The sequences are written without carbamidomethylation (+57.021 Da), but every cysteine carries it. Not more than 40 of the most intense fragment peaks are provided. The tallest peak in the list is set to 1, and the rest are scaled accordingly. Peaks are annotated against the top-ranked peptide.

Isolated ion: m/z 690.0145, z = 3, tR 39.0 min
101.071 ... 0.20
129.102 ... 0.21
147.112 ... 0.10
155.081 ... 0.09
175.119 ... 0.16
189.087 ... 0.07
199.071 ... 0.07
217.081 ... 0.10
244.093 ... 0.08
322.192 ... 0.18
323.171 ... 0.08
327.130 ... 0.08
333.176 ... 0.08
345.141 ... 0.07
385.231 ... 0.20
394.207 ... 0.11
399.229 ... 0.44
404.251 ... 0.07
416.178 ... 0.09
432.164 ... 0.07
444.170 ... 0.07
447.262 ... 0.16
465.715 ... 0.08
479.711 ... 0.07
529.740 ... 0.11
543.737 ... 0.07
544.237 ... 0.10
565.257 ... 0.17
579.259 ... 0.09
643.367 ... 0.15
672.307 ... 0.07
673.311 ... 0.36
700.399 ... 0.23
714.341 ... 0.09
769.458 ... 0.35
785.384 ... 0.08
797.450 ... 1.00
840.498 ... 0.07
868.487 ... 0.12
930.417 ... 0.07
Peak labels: {"101.07": "Imm-Q", "129.10": "y1-H2O", "147.11": "y1", "155.08": "int(PG)", "189.09": "a2", "199.07": "b2-H2O", "217.08": "b2", "322.19": "y6²⁺", "323.17": "int(APGP)", "327.13": "b3-H2O", "345.14": "b3", "394.21": "int(PGPAA)", "399.23": "y8²⁺", "404.25": "y3", "416.18": "b4", "465.72": "b8²⁺", "529.74": "b9²⁺", "565.26": "b10²⁺", "643.37": "y6", "673.31": "b6", "700.40": "y7", "797.45": "y8", "868.49": "y9", "930.42": "b8"}
Putative IDs: {"DTQAEKQEQAAAPGPAATK[Formyl]K": "low", "DTQAEKQEQAAAPGPAAT[Formyl]KK": "very low"}
Same sequence; the site is what is uncertain.
From protein: Cell cycle exit and neuronal differentiation protein 1 (Cend1, Q9JKC6); Protein's organism: Mus musculus

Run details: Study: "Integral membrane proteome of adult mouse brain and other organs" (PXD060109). The sample derives from Mus musculus. For digestion, trypsin was used.